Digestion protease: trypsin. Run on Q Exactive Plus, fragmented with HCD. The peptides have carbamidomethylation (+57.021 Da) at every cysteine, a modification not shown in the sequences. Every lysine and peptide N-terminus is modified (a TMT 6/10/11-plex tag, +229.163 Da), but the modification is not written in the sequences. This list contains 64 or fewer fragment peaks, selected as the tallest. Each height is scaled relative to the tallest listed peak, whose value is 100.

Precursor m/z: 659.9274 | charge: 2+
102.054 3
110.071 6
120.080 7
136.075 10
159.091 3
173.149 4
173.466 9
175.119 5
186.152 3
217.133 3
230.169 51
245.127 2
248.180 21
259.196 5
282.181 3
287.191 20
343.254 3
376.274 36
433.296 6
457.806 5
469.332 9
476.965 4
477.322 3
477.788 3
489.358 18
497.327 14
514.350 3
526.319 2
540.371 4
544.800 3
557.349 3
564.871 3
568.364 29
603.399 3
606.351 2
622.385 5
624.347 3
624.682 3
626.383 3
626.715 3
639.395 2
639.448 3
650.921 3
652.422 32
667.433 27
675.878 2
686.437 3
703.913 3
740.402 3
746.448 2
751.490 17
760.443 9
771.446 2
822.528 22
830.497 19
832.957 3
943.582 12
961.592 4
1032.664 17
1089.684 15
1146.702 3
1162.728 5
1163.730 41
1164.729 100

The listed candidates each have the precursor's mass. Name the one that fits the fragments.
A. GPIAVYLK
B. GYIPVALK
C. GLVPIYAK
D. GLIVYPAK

GPIAVYLK, option A.

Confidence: 99%
Peak annotations: y1 at 376.27, y2 at 489.36, y3 at 652.42, y4 at 751.49, y5 at 822.53, y7 at 1032.66, b1 at 287.19, b3 at 497.33, b4 at 568.36, b5 at 667.43, b6 at 830.50, b7 at 943.58, a1 at 259.20, a3 at 469.33, a4 at 540.37, precursor-H2O++ at 650.92, internal PIA at 282.18, immonium Y at 136.08, whole tag at 230.17